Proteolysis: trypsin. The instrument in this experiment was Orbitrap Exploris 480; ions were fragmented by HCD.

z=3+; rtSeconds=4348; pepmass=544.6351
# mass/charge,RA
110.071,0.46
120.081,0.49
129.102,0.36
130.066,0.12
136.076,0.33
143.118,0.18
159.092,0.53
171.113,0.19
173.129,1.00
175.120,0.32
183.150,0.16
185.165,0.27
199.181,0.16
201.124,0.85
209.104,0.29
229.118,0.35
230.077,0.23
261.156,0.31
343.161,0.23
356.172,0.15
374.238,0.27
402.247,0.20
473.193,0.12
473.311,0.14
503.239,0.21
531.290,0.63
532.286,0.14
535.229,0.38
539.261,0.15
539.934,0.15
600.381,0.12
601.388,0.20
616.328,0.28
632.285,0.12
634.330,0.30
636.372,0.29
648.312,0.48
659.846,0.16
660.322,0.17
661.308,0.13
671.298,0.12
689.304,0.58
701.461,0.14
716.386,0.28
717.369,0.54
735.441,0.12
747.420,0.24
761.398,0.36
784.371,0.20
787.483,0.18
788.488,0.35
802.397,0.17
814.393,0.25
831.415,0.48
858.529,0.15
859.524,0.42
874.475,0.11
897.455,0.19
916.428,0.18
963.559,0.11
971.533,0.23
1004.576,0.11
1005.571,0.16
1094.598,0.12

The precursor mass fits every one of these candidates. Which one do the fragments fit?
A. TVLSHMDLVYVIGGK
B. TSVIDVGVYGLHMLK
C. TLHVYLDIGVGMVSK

Answer: A
Count of matched b and y ions: 13 for A, 1 for B and 0 for C.

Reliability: confident, 99%
Peak labels:
173.129	a2
201.124	b2
110.071	imm(H)
129.102	y1-H2O
136.076	imm(Y)
261.156	y3
636.372	y6
716.386	y13²⁺
616.328	y11²⁺
374.238	y4
784.371	b7
897.455	b8
659.846	y12²⁺
473.311	y5
1094.598	y10
735.441	y7
963.559	y9